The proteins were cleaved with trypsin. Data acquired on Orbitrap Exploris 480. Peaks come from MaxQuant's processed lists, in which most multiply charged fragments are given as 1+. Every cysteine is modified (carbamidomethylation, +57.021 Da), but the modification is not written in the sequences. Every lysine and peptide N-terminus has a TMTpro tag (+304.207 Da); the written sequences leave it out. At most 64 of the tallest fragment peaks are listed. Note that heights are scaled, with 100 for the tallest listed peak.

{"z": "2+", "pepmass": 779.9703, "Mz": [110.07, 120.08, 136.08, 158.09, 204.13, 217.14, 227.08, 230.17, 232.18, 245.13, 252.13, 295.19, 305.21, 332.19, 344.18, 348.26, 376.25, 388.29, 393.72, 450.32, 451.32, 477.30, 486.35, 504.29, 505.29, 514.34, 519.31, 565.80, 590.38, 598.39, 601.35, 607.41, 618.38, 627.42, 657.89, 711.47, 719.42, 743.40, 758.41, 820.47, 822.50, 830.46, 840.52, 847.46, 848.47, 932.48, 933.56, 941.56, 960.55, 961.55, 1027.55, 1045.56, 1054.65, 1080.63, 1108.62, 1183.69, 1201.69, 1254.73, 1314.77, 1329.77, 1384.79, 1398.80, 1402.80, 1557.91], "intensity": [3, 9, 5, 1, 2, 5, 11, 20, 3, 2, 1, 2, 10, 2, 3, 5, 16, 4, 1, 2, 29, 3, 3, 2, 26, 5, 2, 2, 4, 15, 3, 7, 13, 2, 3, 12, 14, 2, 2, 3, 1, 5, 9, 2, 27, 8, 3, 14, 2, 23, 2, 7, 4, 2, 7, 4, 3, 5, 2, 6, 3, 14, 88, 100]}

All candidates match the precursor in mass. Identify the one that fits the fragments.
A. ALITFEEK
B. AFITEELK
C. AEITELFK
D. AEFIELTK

Choose C, AEITELFK. Count the b and y ions that match: 4 for A, 5 for B, 14 for C and 6 for D.

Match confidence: firm, 99%
Interpreted peaks: immonium F at 120.08 | tag ion at 305.21 | internal-EIT at 344.18 | a1 at 348.26 | b1 at 376.25 | y1 at 451.32 | a2 at 477.30 | b2 at 505.29 | y6-NH3²⁺ at 519.31 | a3 at 590.38 | y2 at 598.39 | b3 at 618.38 | y3 at 711.47 | b4 at 719.42 | a5 at 820.47 | y4-H2O at 822.50 | b5-H2O at 830.46 | y4 at 840.52 | b5 at 848.47 | a6 at 933.56 | y5 at 941.56 | b6 at 961.55 | y6 at 1054.65 | a7 at 1080.63 | b7 at 1108.62 | y7 at 1183.69